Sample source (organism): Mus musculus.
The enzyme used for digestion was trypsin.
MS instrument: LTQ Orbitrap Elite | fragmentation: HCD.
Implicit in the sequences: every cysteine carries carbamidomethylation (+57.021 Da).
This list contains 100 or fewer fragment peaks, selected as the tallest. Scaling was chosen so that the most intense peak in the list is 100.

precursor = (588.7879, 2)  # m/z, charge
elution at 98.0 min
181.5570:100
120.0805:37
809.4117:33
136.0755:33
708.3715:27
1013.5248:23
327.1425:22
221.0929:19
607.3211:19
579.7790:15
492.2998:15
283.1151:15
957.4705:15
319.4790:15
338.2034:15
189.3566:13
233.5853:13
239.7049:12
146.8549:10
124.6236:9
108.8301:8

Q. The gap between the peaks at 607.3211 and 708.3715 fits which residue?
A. Spacing 101.0504 -> threonine (T), residue mass 101.0477.

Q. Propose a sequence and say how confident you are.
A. YGFTTDLFGR 0.99

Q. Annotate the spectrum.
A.
imm(F)	120.08
imm(Y)	136.08
b2	221.09
y4	492.30
parent-H2O^2	579.78
y5	607.32
y6	708.37
y7	809.41
y9	1013.52

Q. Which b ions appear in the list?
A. b2.

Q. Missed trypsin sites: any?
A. There are none.

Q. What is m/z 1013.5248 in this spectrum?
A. m/z 1013.5248 is assigned as y9, that is, the last 9 residues (GFTTDLFGR), charge 1+.